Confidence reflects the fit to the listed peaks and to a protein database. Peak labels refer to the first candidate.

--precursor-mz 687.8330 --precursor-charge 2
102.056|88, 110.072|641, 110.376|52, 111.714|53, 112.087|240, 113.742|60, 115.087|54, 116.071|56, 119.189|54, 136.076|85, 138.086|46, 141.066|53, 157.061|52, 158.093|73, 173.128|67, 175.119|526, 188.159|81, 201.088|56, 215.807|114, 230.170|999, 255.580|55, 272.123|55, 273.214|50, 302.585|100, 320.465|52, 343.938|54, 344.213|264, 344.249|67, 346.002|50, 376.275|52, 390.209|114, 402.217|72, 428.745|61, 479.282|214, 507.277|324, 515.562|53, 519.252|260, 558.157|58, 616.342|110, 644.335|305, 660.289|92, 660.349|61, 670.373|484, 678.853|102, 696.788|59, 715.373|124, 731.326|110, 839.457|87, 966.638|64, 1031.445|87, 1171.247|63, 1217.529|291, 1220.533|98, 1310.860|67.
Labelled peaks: 175.119 (y1), 660.289 (y5), 731.326 (y6), 1031.445 (y8), 344.213 (b1), 507.277 (b2), 644.335 (b3), 715.373 (b4), 158.093 (y1-NH3), 479.282 (a2), 616.342 (a3), 110.072 (imm H), 112.087 (imm R-NH3), 136.076 (imm Y), 230.170 (tag ion)
Rank 1: (+229.16)-NYHAHSC(+57.02)TR
P(correct): 98%
Molecular formula: C54[13C]4H88N19[15N]O17S
Error: +3.8 ppm
Intensity explained: 55%
Cleavages seen: 5 of 8
From protein: Pyridoxal phosphate phosphatase PHOSPHO2 (Phospho2, Q9D9M5)
Location: 138-146
Taxon: Mus musculus
Residues the ladder does not order: H5-T8

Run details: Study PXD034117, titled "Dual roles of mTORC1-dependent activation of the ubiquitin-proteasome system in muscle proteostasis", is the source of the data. Biological source: Mus musculus. For digestion, trypsin was used. Spectra were acquired on Q Exactive HF.